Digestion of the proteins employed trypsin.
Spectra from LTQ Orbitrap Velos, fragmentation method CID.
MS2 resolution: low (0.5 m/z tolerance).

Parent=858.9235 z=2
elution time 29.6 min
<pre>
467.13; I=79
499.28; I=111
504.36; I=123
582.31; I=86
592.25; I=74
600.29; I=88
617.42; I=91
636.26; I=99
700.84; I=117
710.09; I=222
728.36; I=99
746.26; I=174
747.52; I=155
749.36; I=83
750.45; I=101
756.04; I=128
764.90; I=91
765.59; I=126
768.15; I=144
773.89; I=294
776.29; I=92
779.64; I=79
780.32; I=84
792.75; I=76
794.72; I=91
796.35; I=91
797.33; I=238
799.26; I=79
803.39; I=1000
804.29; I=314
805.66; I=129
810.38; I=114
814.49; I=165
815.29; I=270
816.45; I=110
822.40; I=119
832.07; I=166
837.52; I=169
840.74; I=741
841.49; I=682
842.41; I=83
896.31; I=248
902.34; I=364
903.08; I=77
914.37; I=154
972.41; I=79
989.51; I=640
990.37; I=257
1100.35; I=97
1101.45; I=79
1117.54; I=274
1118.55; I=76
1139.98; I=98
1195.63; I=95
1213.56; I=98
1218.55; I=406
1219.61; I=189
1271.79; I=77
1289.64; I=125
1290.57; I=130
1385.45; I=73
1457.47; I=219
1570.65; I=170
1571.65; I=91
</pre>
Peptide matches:
1) AVEGAATQSVGNQDEIK	99%
Monoisotopic mass: 1715.8326 Da
Explained intensity: 53%
Cleavages seen: 11 of 16
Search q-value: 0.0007
Stretches of unproven order: A1-V2, E3-A5, N12-Q13, D14-E15
Annotation: 746.26 -> y6+, 803.39 -> y7+, 902.34 -> y8+, 989.51 -> y9+, 1117.54 -> y10+, 1218.55 -> y11+, 1289.64 -> y12+, 773.89 -> y15++, 499.28 -> b6+, 600.29 -> b7+, 728.36 -> b8+, 815.29 -> b9+, 914.37 -> b10+, 1213.56 -> b13+, 1457.47 -> b15+, 1570.65 -> b16+, 972.41 -> y9-NH3+, 797.33 -> b9-H2O+, 896.31 -> b10-H2O+, 804.29 -> y7+ isotope, 816.45 -> b9+ isotope, 990.37 -> y9+ isotope, 1118.55 -> y10+ isotope, 1219.61 -> y11+ isotope, 1571.65 -> b16+ isotope